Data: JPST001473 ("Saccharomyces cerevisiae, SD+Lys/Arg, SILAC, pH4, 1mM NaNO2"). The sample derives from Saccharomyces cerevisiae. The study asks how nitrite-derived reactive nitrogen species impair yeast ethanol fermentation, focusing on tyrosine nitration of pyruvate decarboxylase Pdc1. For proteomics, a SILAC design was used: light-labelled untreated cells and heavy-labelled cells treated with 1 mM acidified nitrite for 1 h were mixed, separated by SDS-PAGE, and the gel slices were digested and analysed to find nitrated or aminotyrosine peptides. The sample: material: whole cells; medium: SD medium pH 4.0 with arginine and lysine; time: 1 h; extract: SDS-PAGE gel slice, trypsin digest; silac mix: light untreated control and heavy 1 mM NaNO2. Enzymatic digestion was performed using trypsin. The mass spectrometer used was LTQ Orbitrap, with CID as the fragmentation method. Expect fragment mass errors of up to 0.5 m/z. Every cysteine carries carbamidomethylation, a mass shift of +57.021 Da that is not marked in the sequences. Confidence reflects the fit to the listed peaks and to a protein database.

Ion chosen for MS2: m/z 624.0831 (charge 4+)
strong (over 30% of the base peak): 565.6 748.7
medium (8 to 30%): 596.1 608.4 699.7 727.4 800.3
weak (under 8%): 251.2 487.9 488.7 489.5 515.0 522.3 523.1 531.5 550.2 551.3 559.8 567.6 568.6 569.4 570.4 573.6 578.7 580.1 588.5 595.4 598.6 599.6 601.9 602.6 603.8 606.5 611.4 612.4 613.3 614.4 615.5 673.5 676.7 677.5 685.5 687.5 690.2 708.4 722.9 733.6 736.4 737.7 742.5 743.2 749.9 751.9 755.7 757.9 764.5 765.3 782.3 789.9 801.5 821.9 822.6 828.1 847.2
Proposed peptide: LHM(ox)GTEDVRLAPELNQAIWKR
Match confidence: 0.98
Competing matches: none in contention
PTMs: oxidation on M3
Calculated mass: 2492.2958 Da
Share of listed intensity explained: 54%
Source protein: Large ribosomal subunit protein eL31B (RPL31B, P0C2H9)
Location: 42-62
Taxon: Saccharomyces cerevisiae
Neutral mass: 2492.303 Da
Stretches of unproven order: L1-H2, G4-D7, V8-E13, N15-Q16, A17-R21
Marked peaks: y14^3 = 565.6, y19^3 = 748.7, b7 = 800.3, y18^3 = 699.7, b13^2 = 733.6, b2 = 251.2, y5 = 673.5, b14^2 = 789.9